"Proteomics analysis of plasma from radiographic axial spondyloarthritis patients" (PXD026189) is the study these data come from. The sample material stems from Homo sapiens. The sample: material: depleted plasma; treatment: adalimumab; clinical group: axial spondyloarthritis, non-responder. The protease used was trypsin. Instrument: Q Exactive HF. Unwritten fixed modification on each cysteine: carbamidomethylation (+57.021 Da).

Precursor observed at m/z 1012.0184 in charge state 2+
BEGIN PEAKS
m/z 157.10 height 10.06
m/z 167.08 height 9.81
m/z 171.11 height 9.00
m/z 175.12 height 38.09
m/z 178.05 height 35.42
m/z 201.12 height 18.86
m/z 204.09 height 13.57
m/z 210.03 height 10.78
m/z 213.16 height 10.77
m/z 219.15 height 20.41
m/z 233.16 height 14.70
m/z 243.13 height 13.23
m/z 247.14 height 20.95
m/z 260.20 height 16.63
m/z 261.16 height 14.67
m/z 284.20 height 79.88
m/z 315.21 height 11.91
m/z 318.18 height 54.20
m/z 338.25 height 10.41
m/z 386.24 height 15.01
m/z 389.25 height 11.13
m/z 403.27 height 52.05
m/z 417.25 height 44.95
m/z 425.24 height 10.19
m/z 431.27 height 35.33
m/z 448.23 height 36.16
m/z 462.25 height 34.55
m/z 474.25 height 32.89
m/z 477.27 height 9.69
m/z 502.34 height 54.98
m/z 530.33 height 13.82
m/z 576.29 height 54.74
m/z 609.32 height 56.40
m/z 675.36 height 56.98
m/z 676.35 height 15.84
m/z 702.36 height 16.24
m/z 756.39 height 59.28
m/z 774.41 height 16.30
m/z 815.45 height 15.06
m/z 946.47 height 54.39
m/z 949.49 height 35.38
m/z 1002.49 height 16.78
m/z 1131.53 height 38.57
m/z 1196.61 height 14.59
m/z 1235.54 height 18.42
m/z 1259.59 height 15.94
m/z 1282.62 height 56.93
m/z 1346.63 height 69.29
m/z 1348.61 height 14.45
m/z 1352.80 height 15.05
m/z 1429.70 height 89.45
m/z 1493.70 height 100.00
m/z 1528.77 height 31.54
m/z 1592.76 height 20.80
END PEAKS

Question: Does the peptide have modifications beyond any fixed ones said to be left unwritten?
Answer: Yes, the peptide has oxidation on M10.

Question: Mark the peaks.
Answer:
260.20  y2+ +LK
462.25  y4+ +SD
609.32  y5+ +F
756.39  y6+ +F
1002.49  y8+ +M[Oxidation]V
1131.53  y9+ +E
1259.59  y10+ +Q
1346.63  y11+ +S
1493.70  y12+ +F
1592.76  y13+ +V
171.11  b2+ +LG
284.20  b3+ +L
431.27  b4+ +F
530.33  b5+ +V
1282.62  y11-CH4SO+
1429.70  y12-CH4SO+
1528.77  y13-CH4SO+
946.47  y16-H2O++
403.27  a4+
502.34  a5+
318.18  GLF internal
417.25  GLFV internal

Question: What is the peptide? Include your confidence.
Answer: LGLFVFSQEM[Oxidation]VFFSDLK
ID confidence: 99%

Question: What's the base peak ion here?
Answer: mz=1493.70; ion=y12+; description=the last 12 residues (FSQEMVFFSDLK), charge 1+

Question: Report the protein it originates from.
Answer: Thrombospondin-1 (THBS1, P07996), residues 1148 to 1164.

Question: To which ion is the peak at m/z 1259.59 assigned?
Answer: That peak, m/z 1259.59, is y10+: the last 10 residues (QEMVFFSDLK), charge 1+.

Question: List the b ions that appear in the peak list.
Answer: b2, b3, b4 and b5.